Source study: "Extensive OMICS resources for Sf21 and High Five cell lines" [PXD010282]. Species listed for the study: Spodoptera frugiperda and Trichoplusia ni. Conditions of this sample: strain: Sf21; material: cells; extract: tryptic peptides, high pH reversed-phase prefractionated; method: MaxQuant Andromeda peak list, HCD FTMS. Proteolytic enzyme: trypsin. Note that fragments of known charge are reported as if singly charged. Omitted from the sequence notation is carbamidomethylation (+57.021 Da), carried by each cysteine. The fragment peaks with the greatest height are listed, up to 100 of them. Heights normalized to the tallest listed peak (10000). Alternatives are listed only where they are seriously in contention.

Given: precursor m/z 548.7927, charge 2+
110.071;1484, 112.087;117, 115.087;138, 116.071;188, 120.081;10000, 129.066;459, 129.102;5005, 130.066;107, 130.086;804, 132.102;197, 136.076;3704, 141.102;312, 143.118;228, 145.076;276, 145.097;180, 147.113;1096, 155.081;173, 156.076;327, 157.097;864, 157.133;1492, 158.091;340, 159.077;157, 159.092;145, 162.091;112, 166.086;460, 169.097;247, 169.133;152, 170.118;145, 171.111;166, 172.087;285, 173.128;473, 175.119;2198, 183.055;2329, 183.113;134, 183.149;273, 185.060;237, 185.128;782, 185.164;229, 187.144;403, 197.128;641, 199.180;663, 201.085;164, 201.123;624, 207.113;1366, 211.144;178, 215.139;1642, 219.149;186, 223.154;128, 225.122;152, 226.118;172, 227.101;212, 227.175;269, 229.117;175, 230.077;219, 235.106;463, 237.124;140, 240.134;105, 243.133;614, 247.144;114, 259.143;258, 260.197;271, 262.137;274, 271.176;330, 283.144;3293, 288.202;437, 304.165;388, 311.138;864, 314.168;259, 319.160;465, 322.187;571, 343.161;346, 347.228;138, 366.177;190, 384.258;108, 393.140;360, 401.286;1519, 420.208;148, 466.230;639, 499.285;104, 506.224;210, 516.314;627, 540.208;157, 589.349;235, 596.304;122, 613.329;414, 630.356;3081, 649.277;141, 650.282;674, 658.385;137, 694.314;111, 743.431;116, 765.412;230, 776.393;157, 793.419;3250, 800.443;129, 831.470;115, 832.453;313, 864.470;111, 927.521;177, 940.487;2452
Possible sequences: {"GVFYNDLLR": "99%"}
Mods: none | Theoretical neutral mass: 1095.5713 Da | Protein: Translation initiation factor eIF2B subunit gamma (LOC118261927, A0A2H1V500) | Residues: 294-302 | Residues the ladder does not order: G1-V2
Matched peaks: 175.119 is y1+, 288.202 is y2+, 401.286 is y3+, 516.314 is y4+, 630.356 is y5+, 793.419 is y6+, 940.487 is y7+, 157.097 is b2+, 304.165 is b3+, 158.091 is y1-NH3+, 271.176 is y2-NH3+, 384.258 is y3-NH3+, 499.285 is y4-NH3+, 613.329 is y5-NH3+, 776.393 is y6-NH3+, 129.102 is a2+, 199.180 is int LL-CO, 201.123 is int DL-CO, 219.149 is int VF-CO, 227.175 is int LL, 229.117 is int DL, 230.077 is int ND, 247.144 is int VF, 283.144 is int FY-CO, 311.138 is int FY, 343.161 is int NDL, 393.140 is int YND, 506.224 is int YNDL, 540.208 is int FYND, 112.087 is imm R-NH3, 120.081 is imm F, 136.076 is imm Y